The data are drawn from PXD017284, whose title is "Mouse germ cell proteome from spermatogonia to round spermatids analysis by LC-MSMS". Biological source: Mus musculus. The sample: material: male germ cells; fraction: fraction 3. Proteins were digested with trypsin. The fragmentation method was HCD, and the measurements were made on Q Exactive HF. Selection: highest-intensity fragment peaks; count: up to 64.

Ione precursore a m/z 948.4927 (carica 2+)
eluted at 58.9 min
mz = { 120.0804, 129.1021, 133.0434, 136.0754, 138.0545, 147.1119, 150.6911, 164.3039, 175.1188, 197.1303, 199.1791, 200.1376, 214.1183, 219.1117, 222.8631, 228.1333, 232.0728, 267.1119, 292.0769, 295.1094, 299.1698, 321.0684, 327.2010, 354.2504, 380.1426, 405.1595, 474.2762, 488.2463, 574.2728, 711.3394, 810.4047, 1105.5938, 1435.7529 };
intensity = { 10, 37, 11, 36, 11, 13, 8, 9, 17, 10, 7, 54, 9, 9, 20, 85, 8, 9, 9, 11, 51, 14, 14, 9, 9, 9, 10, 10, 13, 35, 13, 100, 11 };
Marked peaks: 147.1119 = y1; 711.3394 = y7; 810.4047 = y8; 1105.5938 = y11; 228.1333 = b2; 299.1698 = b3; 129.1021 = y1-H2O; 327.2010 = y3-H2O; 200.1376 = a2; 380.1426 = int(YDT); 136.0754 = Y immonium
Proposed sequence: NLAYDTLPVVVHGN[+0.9840]GPTK
P(correct): 80%
Lower-ranked matches: another sequence or form (confidence 20%)
Measured neutral mass: 1894.971 Da